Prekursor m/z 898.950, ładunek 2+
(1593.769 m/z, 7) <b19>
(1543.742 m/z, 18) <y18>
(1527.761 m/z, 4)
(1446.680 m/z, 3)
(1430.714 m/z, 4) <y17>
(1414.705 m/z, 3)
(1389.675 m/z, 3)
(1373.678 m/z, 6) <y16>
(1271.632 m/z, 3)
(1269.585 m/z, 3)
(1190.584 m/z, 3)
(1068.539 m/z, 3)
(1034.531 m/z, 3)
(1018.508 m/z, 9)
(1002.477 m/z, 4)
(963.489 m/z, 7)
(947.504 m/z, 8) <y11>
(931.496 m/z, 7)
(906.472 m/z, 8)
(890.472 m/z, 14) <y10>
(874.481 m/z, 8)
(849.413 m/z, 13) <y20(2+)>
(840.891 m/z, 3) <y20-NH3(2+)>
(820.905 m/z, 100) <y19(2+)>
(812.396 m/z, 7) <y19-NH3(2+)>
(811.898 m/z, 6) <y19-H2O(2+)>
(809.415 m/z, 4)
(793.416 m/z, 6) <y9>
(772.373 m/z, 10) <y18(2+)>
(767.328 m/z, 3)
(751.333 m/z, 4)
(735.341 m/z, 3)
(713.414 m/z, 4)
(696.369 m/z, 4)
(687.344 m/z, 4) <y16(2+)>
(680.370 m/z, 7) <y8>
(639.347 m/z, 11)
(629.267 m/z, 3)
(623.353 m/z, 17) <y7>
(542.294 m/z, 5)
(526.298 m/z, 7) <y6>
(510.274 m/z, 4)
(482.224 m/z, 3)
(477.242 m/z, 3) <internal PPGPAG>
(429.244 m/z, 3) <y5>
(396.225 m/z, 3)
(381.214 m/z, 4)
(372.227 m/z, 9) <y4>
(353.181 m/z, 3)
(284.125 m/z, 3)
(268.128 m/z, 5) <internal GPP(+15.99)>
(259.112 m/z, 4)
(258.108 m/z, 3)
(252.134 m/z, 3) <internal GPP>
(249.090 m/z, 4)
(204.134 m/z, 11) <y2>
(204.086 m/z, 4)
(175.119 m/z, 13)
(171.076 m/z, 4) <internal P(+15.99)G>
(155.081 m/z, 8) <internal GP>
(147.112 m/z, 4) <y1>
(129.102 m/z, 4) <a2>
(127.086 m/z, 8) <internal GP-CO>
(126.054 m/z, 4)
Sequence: VGPP(+15.99)GPSGNAGPP(+15.99)GPPGPAGK
Estimated confidence: tentative
Other possibilities: VGPP(+15.99)GPSGNAGPPGPP(+15.99)GPAGK (doubtful)
The site of the modification is ambiguous.

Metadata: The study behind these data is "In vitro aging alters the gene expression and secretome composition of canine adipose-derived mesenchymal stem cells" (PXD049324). Taxonomy: Canis lupus familiaris. Experimental condition: strain: adipose-derived mesenchymal stem cells; material: secretome (conditioned culture medium); health: healthy donor; medium: serum-free DMEM low glucose, 48 h; extract: TCA/deoxycholate protein precipitation, trypsin digest. Protease: trypsin. Mass spectrometer used: Q Exactive Plus.